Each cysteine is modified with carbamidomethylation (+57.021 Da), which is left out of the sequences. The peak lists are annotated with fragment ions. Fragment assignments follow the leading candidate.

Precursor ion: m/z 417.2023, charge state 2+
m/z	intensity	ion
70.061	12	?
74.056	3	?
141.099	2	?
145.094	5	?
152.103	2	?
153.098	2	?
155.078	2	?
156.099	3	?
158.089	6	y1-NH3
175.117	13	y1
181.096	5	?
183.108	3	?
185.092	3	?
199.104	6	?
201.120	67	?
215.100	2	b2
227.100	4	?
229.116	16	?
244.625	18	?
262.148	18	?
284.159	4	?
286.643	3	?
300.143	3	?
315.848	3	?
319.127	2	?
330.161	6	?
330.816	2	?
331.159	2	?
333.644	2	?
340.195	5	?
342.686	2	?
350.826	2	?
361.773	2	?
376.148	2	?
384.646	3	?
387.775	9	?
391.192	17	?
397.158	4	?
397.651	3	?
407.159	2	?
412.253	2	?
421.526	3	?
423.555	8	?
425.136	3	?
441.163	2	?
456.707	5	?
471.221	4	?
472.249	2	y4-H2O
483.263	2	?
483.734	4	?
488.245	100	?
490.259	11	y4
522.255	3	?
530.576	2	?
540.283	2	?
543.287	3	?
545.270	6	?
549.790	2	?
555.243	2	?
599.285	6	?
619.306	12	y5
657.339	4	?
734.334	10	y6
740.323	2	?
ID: VDESLDR
Estimated confidence: strong
Calculated mass: 832.3927 Da; Error: -3.1 ppm; Matched intensity: 12%; Bonds covered: 4 of 6; Protein: Type III restriction-modification system subunit M (CSP5_1793, A0A1N5WEP3); Location: 880-886; Species: Cuniculiplasma divulgatum; Precursor neutral mass: 832.390 Da

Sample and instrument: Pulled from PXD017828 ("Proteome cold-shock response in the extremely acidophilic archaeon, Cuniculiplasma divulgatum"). Sampled organism(s): Cuniculiplasma divulgatum. The study asks how the acidophilic archaeon Cuniculiplasma divulgatum responds to a short cold shock. Triplicate exponential cultures grown at 37 °C were split; one half was placed at 0 °C for 3 h while the other half stayed at 37 °C, and intracellular proteomes were compared by label-free quantification. The proteins had been digested by trypsin.